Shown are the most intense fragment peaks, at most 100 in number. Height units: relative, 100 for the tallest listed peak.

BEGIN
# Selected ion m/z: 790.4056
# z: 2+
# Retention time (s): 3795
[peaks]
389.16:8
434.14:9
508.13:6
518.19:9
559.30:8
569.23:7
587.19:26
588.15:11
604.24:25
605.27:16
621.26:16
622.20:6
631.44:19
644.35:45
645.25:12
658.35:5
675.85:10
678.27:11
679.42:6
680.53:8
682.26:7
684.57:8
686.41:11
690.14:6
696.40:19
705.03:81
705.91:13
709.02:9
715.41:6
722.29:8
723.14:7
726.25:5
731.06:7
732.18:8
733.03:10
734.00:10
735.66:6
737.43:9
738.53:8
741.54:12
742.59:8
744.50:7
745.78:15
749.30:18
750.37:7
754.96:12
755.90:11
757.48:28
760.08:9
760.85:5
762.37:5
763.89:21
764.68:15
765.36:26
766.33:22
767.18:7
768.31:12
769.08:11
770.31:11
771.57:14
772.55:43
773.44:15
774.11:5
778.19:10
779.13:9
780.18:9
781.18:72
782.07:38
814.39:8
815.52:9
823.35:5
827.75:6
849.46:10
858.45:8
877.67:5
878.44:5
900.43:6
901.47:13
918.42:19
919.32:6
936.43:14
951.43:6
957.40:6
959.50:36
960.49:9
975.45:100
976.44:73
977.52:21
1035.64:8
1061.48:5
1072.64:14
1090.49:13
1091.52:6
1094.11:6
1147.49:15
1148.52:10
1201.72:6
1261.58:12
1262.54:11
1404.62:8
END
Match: C[Carbamidomethyl]FAEITTIPLDTAK (99%)
Formula: C70H114N16O23S
Monoisotopic mass: 1578.7963 Da
Precursor error: +0.2 ppm
Matched intensity: 23%
Cleavages seen: 8 of 13
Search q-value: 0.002
Neutral mass: 1578.797 Da
Cleavage: one end was not made by the enzyme
Residues the ladder does not order: C1-A3, P9-L10, T12-K14
Interpreted peaks: 434.14 [y4] | 508.13 [b4] | 621.26 [b5] | 622.20 [b5 M+1] | 644.35 [y6] | 645.25 [y6 M+1] | 722.29 [b6] | 757.48 [y7] | 781.18 [prec-H2O++] | 823.35 [b7] | 858.45 [y8] | 918.42 [b8-H2O] | 919.32 [b8-H2O M+1] | 936.43 [b8] | 959.50 [y9] | 960.49 [y9 M+1] | 1072.64 [y10] | 1201.72 [y11] | 1261.58 [b11] | 1262.54 [b11 M+1]

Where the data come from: Peptides were produced with trypsin as the protease. Fragmentation was carried out by CID. Fragment tolerance: 0.5 m/z.